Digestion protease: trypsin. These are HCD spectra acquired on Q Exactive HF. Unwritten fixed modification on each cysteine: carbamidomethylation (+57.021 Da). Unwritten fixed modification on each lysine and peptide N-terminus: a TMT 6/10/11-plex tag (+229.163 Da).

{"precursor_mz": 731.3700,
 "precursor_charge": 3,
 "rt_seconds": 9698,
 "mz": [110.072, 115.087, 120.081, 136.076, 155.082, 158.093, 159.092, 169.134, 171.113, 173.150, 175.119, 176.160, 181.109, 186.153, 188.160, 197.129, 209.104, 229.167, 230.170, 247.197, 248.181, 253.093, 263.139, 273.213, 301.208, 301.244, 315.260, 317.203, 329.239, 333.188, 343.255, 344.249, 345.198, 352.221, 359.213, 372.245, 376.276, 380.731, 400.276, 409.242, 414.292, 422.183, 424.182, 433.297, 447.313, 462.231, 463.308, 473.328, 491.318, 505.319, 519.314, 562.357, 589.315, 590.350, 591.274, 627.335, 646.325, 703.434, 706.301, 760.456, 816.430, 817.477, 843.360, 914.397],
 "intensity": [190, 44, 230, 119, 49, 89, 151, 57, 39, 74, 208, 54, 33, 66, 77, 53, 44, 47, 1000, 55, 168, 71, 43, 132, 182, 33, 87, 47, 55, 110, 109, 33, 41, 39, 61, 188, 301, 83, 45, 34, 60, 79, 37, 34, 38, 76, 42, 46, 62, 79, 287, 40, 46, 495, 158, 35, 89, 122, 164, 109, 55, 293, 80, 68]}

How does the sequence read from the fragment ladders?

Precursor m/z = 731.3700, charge = 3+, neutral mass = 2191.088 Da.

The y ions, taken from the C-terminus, build up from water plus a proton (19.018):
y1 175.119: +156.101 = R
y3 333.188: +158.069 = a mass that would fit A + S, or G + T
y4 462.231: +129.043 = E
y5 591.274: +129.043 = E
y6 706.301: +115.027 = D
y7 843.360: +137.059 = H
y8 914.397: +71.037 = A
Gap between the last y ion and the whole peptide (MH+): 1277.70 = a stretch that the mass alone does not identify

b ladder (N-terminus first), start = proton (1.007):
b1 301.208: +300.201 = A with the terminal +229.16
b2 372.245: +71.037 = A
b3 519.314: +147.069 = F
b4 590.350: +71.036 = A
b5 703.434: +113.084 = L/I
b6 760.456: +57.022 = G
b7 817.477: +57.021 = G

The complement of y 914.397 lies 461.23 from b 817.477: a stretch that the mass alone does not identify

These steps get as far as AAFALGG<461.23>AHDEE<158.069>R, leaving the gaps open. L stands for leucine or isoleucine, which have the same mass.

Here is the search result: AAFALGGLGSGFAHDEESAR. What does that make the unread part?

LGSGF accounts for the 461.23 gap (calc. 461.227).
SA accounts for the 158.069 gap (calc. 158.069).
The peptide's calculated mass is 2191.086 Da.

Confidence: 0.99
Labelled peaks: 175.119 [y1+ +R], 333.188 [y3+ +SA], 462.231 [y4+ +E], 591.274 [y5+ +E], 706.301 [y6+ +D], 843.360 [y7+ +H], 422.183 [y7++], 914.397 [y8+ +A], 301.208 [b1+ +A], 372.245 [b2+ +A], 519.314 [b3+ +F], 590.350 [b4+ +A], 703.434 [b5+ +L], 760.456 [b6+ +G], 817.477 [b7+ +G], 158.093 [y1-NH3+], 273.213 [a1+], 344.249 [a2+], 491.318 [a3+], 562.357 [a4+], 171.113 [int(LG)], 181.109 [int(AH-CO)], 209.104 [int(AH)], 253.093 [int(HD)], 110.072 [imm H], 120.081 [imm F], 230.170 [cleaved tag]